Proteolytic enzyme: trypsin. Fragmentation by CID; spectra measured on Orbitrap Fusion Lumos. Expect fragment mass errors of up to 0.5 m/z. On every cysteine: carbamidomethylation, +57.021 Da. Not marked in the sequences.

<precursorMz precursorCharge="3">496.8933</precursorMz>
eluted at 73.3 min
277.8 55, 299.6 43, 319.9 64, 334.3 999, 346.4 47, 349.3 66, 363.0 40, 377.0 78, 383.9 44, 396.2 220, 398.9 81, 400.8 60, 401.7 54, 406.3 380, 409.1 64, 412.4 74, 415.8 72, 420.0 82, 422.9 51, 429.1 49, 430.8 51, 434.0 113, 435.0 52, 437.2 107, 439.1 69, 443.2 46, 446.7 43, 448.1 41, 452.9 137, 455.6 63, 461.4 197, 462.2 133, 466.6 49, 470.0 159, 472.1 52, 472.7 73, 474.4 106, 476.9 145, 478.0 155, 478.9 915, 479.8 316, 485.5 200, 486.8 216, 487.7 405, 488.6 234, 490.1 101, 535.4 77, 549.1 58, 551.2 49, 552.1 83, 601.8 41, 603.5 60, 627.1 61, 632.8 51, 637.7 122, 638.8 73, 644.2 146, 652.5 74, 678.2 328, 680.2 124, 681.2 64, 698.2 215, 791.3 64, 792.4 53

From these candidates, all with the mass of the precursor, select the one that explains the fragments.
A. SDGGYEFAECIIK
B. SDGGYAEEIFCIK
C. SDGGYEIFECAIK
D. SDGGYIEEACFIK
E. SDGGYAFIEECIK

SDGGYAFIEECIK (E).

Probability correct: 0.99
Ions assigned: 420.0 -> y3; 549.1 -> y4; 678.2 -> y5; 791.3 -> y6; 396.2 -> y6++; 470.0 -> y7++; 644.2 -> y11++; 551.2 -> b6; 698.2 -> b7; 406.3 -> b8++; 680.2 -> b7-H2O; 681.2 -> b7-H2O isotope